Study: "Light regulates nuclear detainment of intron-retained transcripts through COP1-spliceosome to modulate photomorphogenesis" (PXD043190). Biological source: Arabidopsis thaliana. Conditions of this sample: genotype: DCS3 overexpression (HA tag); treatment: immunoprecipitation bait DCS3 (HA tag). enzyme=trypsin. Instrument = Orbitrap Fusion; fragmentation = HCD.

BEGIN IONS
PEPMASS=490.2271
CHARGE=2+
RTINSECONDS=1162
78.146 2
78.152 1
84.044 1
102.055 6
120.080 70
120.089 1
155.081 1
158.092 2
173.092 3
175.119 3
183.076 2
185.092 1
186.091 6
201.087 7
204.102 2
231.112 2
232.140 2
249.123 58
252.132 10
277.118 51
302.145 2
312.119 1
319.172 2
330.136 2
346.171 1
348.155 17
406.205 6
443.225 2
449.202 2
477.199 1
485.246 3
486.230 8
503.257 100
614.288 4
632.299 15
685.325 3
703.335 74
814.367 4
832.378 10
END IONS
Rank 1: FEAEPSSGR - very high
Mods: none | Molecular formula: C41H62N12O16 | Calculated mass: 978.4407 Da | Matched intensity: 95% | Observed mass: 978.440 Da | Order not shown by the fragments: none
Fragment ions:
- y1, 175.119
- y2, 232.140
- y3, 319.172
- y4, 406.205
- y5, 503.257
- y5^2+, 252.132
- y6, 632.299
- y7, 703.335
- y8, 832.378
- b2, 277.118
- b3, 348.155
- b4, 477.199
- y1-17, 158.092
- y3-17, 302.145
- y5-18, 485.246
- y5-17, 486.230
- y6-18, 614.288
- y7-18, 685.325
- y8-18, 814.367
- a2, 249.123
- a4, 449.202
- int. EA-28, 173.092
- int. EA-18, 183.076
- int. PS, 185.092
- int. EA, 201.087
- imm E-18, 84.044
- imm E, 102.055
- imm F, 120.080